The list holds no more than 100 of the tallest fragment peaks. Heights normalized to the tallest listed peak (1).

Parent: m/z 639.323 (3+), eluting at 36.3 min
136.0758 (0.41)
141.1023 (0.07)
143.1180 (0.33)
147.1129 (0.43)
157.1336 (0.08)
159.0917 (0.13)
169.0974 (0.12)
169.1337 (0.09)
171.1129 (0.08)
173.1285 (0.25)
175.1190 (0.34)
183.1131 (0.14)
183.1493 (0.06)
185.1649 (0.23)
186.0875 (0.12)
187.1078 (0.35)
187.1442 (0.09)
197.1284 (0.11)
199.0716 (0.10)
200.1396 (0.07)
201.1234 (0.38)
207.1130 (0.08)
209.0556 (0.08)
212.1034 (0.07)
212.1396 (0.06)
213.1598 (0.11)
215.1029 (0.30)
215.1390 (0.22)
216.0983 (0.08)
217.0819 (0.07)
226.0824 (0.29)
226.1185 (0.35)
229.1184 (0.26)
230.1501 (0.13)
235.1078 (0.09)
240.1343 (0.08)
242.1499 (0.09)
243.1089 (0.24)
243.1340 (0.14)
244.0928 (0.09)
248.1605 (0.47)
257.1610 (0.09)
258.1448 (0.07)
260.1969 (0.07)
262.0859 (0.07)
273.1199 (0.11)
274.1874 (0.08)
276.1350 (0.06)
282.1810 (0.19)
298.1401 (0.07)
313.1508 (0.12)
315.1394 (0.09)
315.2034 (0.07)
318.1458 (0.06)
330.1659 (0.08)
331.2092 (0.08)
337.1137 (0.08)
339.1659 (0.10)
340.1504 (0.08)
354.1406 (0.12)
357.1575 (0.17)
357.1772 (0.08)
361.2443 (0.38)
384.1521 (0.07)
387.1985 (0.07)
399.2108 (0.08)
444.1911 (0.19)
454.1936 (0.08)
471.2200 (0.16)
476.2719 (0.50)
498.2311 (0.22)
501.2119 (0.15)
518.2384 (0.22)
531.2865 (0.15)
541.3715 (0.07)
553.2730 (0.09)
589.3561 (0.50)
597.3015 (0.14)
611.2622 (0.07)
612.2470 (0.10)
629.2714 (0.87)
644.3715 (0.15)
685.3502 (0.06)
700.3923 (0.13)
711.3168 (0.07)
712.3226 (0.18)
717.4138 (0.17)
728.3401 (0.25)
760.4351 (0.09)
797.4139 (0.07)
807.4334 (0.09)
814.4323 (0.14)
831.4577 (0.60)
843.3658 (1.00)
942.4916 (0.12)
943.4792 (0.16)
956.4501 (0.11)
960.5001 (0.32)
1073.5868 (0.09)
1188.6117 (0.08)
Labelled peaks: 147.1129 [y(1)]; 248.1605 [y(2)]; 361.2443 [y(3)]; 476.2719 [y(4)]; 589.3561 [y(5)]; 717.4138 [y(6)]; 831.4577 [y(7)]; 960.5001 [y(8)]; 1073.5868 [y(9)]; 1188.6117 [y(10)]; 357.1575 [b(3)]; 444.1911 [b(4)]; 501.2119 [b(5)]; 629.2714 [b(6)]; 728.3401 [b(7)]; 843.3658 [b(8)]; 956.4501 [b(9)]; 230.1501 [y(2)-H2O]; 700.3923 [y(6)-NH3]; 814.4323 [y(7)-NH3]; 942.4916 [y(8)-H2O]; 943.4792 [y(8)-NH3]; 611.2622 [b(6)-H2O]; 612.2470 [b(6)-NH3]; 711.3168 [b(7)-NH3]; 186.0875 [int(GQ)]; 187.1078 [int(VD-CO)]; 187.1442 [int(LT-CO)]; 197.1284 [int(LT-H2O)]; 201.1234 [int(DL-CO)]; 215.1029 [int(VD)]; 215.1390 [int(LT)]; 216.0983 [int(QS)]; 226.0824 [int(EN-H2O)]; 226.1185 [int(PQ)]; 229.1184 [int(DL)]; 242.1499 [int(QL)]; 243.1089 [int(NQ)]; 243.1340 [int(LE)]; 244.0928 [int(EN)]; 273.1199 [int(QSG)]; 313.1508 [int(PQS)]; 330.1659 [int(DLT)]; 339.1659 [int(LEN-H2O)]; 357.1772 [int(LEN)]; 471.2200 [int(NQLD)]; 498.2311 [int(PQSGQ)]; 597.3015 [int(PQSGQV)]
Proposed peptide: MPQSGQVDLENQLDLTK (confidence 98%)
Chemical formula: C80H134N22O30S
Calculated mass: 1914.9357 Da
Matched intensity: 66%
Residues whose order the peaks leave open: M1-Q3

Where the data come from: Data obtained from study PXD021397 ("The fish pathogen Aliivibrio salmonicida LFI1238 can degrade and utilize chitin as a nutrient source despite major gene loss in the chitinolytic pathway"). Organism: Aliivibrio salmonicida LFI1238. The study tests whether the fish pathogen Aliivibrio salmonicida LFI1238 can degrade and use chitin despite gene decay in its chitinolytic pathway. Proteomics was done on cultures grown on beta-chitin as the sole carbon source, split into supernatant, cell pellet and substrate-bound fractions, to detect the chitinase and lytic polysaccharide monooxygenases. Sample conditions: strain: LFI1238; medium: minimal medium with 1% beta-chitin as sole carbon source; time: mid-exponential phase. Digestion of the proteins employed trypsin. For these measurements the instrument was Q Exactive and fragmentation was done by HCD.